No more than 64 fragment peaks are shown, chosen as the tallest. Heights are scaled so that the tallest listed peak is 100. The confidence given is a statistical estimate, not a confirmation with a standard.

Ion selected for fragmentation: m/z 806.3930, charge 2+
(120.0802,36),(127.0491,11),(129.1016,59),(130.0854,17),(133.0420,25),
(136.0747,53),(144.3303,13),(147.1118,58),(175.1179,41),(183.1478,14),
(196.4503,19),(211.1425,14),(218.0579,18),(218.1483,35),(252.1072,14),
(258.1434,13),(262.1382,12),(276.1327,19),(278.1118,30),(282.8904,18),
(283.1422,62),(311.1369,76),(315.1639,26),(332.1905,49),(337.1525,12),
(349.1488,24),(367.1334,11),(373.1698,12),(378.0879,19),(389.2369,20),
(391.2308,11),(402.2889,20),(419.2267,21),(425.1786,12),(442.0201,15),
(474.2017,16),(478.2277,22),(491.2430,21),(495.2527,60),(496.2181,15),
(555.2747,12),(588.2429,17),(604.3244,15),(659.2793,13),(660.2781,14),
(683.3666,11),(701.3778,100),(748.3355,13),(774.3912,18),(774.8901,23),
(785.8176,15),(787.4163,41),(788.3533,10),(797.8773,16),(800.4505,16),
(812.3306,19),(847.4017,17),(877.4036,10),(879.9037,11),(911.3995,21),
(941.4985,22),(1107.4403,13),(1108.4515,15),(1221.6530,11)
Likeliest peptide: NM[Oxidation]EGVQHVPLTQDK
Estimated probability: 98%
Error: -0.5 ppm
Backbone bonds with an ion: 7 of 13
Taxon: Sparus aurata
Identified fragments:
(120.0802,36) <?>,(127.0491,11) <?>,(129.1016,59) <y1-H2O>,(130.0854,17) <y1-NH3>,(133.0420,25) <?>,
(136.0747,53) <?>,(144.3303,13) <?>,(147.1118,58) <y1>,(175.1179,41) <?>,(183.1478,14) <?>,
(196.4503,19) <?>,(211.1425,14) <?>,(218.0579,18) <?>,(218.1483,35) <?>,(252.1072,14) <?>,
(258.1434,13) <?>,(262.1382,12) <y2>,(276.1327,19) <?>,(278.1118,30) <?>,(282.8904,18) <?>,
(283.1422,62) <?>,(311.1369,76) <?>,(315.1639,26) <?>,(332.1905,49) <?>,(337.1525,12) <?>,
(349.1488,24) <?>,(367.1334,11) <?>,(373.1698,12) <y3-NH3>,(378.0879,19) <?>,(389.2369,20) <?>,
(391.2308,11) <?>,(402.2889,20) <?>,(419.2267,21) <?>,(425.1786,12) <?>,(442.0201,15) <?>,
(474.2017,16) <?>,(478.2277,22) <?>,(491.2430,21) <y4>,(495.2527,60) <?>,(496.2181,15) <b9-NH3²⁺>,
(555.2747,12) <internal-PLTQD>,(588.2429,17) <?>,(604.3244,15) <y5>,(659.2793,13) <?>,(660.2781,14) <?>,
(683.3666,11) <y6-H2O>,(701.3778,100) <y6>,(748.3355,13) <b7-CH4SO>,(774.3912,18) <parent-CH4SO²⁺>,(774.8901,23) <parent-CH4SO²⁺+i>,
(785.8176,15) <?>,(787.4163,41) <?>,(788.3533,10) <?>,(797.8773,16) <parent-NH3²⁺>,(800.4505,16) <y7>,
(812.3306,19) <b7>,(847.4017,17) <b8-CH4SO>,(877.4036,10) <?>,(879.9037,11) <?>,(911.3995,21) <b8>,
(941.4985,22) <?>,(1107.4403,13) <?>,(1108.4515,15) <?>,(1221.6530,11) <y11>

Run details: Sampled organism(s): Sparus aurata. Sample details: material: skin mucus; treatment: hypoxia. enzyme=trypsin. Recorded on Q Exactive.